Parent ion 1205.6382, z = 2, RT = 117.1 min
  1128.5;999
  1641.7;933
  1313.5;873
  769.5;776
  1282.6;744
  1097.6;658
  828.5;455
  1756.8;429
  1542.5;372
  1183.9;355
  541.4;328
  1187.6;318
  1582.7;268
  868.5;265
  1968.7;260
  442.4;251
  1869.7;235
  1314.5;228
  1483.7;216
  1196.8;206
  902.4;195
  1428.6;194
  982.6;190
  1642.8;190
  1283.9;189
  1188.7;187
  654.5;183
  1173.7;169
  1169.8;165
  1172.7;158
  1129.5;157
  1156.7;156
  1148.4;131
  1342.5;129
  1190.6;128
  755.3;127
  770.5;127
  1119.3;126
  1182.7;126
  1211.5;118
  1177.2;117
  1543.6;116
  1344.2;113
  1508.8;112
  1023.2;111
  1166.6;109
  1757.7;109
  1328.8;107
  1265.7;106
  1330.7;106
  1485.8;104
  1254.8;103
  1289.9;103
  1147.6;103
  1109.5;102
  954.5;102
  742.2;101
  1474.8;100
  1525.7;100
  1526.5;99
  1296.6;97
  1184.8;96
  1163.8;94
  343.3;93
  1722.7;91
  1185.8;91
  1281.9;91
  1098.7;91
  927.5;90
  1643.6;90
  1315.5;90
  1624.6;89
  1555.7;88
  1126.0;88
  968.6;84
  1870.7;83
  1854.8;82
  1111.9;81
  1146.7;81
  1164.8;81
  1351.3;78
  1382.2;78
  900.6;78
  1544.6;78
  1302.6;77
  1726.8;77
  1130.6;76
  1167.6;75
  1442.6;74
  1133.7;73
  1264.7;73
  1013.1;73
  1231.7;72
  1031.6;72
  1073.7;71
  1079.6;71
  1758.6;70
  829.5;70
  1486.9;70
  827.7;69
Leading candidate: [+229.1629]-IVVLDVNDNAPEFAQAFYR
Confidence: 99%
Mods: a TMT 6/10/11-plex tag on the N-terminus; Formula: C108[13C]4H169N26[15N]O32; Calculated monoisotopic mass: 2409.2532 Da; Error: +3.6 ppm; Residues the ladder does not order: I1-V2, P11-E12, A16-R19
Interpreted peaks:
mz,ion
442.4,b2
541.4,b3
654.5,b4
755.3,y6
769.5,b5
770.5,b5 13C
868.5,b6
902.4,y7
954.5,a7
982.6,b7
1079.6,b8-18
1097.6,b8
1098.7,b8 13C
1128.5,y9
1129.5,y9 13C
1196.8,p-18^2
1211.5,b9
1264.7,b10-18
1265.7,b10-17
1282.6,b10
1313.5,y11
1314.5,y11 13C
1428.6,y12
1508.8,b12
1542.5,y13
1543.6,y13 13C
1641.7,y14
1642.8,y14 13C
1726.8,b14
1756.8,y15
1757.7,y15 13C
1854.8,b15
1869.7,y16
1870.7,y16 13C
1968.7,y17

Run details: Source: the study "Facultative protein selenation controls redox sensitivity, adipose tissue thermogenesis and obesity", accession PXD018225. The origin of the sample is Mus musculus. Proteolytic enzyme: trypsin. Note that the data were acquired on LTQ Orbitrap Velos with CID fragmentation. Low-resolution MS/MS; allow 0.5 m/z on fragment masses.